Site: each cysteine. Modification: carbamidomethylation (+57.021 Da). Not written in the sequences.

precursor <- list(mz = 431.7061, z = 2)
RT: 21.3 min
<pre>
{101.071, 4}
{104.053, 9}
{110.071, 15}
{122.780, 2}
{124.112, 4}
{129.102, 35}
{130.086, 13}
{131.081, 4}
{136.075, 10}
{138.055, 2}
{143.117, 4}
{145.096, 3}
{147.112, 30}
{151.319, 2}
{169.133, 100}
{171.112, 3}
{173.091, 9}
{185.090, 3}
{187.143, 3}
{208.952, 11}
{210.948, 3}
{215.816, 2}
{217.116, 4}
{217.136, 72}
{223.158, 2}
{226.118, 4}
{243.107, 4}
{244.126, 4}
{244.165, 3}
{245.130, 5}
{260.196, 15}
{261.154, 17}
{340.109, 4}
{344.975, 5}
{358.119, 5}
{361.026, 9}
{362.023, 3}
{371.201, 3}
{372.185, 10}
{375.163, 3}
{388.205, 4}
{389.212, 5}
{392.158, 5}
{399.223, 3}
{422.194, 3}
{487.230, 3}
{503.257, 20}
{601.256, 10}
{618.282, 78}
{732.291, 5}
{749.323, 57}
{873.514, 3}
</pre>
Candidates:
#1 LMDNQNK, probability 99%
Mods: none
Chemical formula: C34H59N11O13S
Monoisotopic mass: 861.4015 Da
Share of listed intensity explained: 60%
Cleavages seen: 6 of 6
Protein's organism: Homo sapiens
Neutral mass: 861.398 Da
Residues whose order the peaks leave open: none
Annotated peaks: y(1) = 147.112 | y(2) = 261.154 | y(3) = 389.212 | y(4) = 503.257 | y(5) = 618.282 | y(6) = 749.323 | y(6)++ = 375.163 | b(2) = 245.130 | y(1)-H2O = 129.102 | y(1)-NH3 = 130.086 | y(2)-NH3 = 244.126 | y(3)-H2O = 371.201 | y(3)-NH3 = 372.185 | y(5)-NH3 = 601.256 | y(6)-NH3 = 732.291 | a(2) = 217.136 | NQ internal = 243.107 | immonium Q = 101.071 | immonium M = 104.053

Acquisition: The analysed material came from Homo sapiens. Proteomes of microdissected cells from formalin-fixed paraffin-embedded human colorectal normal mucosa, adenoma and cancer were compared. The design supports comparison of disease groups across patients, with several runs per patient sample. Sample conditions: material: colorectal tissue, microdissected cells (FFPE); clinical group: normal mucosa. Proteolytic enzyme: trypsin. Dissociation method: HCD.